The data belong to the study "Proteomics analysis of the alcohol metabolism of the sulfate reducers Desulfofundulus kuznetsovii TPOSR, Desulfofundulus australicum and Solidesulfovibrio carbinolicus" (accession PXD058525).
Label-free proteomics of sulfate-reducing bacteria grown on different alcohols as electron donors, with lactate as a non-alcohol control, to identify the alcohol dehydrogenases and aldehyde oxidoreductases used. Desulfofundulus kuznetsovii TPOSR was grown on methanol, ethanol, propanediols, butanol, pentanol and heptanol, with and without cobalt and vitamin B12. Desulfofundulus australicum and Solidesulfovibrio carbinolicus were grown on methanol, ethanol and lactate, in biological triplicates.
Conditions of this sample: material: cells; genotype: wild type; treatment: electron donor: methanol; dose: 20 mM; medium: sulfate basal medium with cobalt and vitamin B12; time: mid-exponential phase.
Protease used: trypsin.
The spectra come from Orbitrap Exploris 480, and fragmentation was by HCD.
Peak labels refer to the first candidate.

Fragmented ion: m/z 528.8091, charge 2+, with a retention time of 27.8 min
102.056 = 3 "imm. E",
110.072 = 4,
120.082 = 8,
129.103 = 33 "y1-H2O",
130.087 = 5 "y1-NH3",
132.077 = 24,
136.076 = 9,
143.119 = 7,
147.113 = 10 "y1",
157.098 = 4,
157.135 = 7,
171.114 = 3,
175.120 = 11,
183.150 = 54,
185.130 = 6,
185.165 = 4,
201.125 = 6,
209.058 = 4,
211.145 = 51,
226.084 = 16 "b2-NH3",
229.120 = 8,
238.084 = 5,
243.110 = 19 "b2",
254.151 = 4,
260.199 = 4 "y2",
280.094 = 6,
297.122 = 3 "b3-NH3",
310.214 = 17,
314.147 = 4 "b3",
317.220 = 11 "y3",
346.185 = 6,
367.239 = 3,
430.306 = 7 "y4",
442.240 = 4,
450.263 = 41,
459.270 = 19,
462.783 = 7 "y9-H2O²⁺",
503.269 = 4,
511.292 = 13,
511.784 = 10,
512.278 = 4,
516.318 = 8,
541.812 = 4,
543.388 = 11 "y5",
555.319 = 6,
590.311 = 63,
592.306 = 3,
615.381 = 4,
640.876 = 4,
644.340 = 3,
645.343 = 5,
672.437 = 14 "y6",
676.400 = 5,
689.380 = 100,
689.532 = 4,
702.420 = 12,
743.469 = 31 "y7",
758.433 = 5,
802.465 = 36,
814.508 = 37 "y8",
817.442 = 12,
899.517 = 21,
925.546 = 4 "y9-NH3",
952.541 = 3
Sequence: NQAAELLGIK (very high)
Molecular formula: C46H81N13O15
Explained intensity: 25%
Cleavages seen: 8 of 9
Source protein: Sigma-54-dependent Fis family transcriptional regulator (C3Y92_06275, A0A4P6HJT7)
Position in protein: 312-321